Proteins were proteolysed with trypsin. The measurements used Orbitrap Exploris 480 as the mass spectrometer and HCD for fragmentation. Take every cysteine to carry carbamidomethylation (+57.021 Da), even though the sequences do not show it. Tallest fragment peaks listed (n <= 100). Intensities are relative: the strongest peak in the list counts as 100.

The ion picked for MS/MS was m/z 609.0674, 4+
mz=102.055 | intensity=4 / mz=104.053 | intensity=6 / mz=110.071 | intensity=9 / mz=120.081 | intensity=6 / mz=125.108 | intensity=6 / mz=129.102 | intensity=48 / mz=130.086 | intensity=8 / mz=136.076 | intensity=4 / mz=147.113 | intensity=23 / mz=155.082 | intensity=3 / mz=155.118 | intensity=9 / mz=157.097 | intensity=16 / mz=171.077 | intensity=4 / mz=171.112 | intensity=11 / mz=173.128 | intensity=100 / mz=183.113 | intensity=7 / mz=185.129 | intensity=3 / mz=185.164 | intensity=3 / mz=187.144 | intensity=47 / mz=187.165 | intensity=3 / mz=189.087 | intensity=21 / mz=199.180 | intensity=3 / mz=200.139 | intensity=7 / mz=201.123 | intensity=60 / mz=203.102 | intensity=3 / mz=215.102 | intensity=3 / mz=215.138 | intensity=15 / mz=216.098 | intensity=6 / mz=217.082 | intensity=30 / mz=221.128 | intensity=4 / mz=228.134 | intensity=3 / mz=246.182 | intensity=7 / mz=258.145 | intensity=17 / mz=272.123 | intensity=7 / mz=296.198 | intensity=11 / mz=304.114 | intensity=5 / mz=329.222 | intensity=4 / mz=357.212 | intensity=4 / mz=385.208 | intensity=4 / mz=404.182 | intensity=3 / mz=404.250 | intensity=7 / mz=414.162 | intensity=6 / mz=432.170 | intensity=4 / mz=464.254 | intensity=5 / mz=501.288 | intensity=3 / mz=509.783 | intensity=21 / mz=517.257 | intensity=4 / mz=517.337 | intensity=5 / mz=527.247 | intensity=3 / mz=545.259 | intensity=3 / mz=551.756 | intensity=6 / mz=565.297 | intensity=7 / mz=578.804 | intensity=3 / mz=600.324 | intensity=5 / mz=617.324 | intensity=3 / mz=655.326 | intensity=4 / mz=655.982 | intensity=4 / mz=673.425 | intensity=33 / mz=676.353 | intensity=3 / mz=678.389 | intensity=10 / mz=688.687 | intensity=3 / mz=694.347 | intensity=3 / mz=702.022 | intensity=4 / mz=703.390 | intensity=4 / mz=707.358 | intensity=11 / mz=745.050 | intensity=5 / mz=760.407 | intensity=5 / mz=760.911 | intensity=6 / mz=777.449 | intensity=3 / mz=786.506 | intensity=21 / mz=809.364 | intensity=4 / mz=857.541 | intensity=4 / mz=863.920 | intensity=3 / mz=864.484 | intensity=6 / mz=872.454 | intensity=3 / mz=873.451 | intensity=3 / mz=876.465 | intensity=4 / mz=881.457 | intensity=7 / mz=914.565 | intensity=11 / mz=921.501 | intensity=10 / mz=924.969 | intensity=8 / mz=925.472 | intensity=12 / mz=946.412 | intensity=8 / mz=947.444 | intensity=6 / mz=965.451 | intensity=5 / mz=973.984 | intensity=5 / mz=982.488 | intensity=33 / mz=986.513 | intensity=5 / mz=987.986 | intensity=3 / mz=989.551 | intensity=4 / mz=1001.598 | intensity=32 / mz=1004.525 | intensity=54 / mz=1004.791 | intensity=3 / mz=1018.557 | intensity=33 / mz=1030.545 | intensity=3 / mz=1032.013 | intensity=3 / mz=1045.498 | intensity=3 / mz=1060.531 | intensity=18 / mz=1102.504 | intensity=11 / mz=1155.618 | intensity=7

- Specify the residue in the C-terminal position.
  Lysine, written K.

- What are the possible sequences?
  LSIGVDSNQNHLHPGSVLTSMVK, 99%

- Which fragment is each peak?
  147.113 = y(1) | 246.182 = y(2) | 464.254 = y(4) | 565.297 = y(5) | 678.389 = y(6) | 777.449 = y(7) | 864.484 = y(8) | 921.501 = y(9) | 1018.557 = y(10) | 509.783 = y(10)^2 | 1155.618 = y(11) | 703.390 = y(13)^2 | 760.407 = y(14)^2 | 881.457 = y(16)^2 | 924.969 = y(17)^2 | 982.488 = y(18)^2 | 655.326 = y(18)^3 | 1032.013 = y(19)^2 | 1060.531 = y(20)^2 | 707.358 = y(20)^3 | 745.050 = y(21)^3 | 201.123 = b(2) | 129.102 = y(1)-H2O | 130.086 = y(1)-NH3 | 872.454 = y(16)-H2O^2 | 973.984 = y(18)-NH3^2 | 183.113 = b(2)-H2O | 296.198 = b(3)-H2O | 173.128 = a(2) | 155.082 = internal PG | 157.097 = internal GV | 171.077 = internal TS-H2O | 171.112 = internal IG | 187.144 = internal LT-CO | 189.087 = internal TS | 215.102 = internal VD | 215.138 = internal LT | 258.145 = internal SIG | 272.123 = internal GVD | 357.212 = internal SIGV | 385.208 = internal IGVD | 104.053 = immonium M | 110.071 = immonium H | 760.911 = y(14)^2 13C | 925.472 = y(17)^2 13C

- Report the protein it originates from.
  Outer membrane basic lipo-protein (RL0196, Q1MMW7, Rhizobium johnstonii), residues 231 to 253 (other genes whose proteins hold it: 6).

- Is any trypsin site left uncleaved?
  The peptide contains none.

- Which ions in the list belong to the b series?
  b2.

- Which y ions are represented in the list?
  y1, y2, y4, y5, y6, y7, y8, y9, y10, y11, y13, y14, y16, y17, y18, y19, y20 and y21.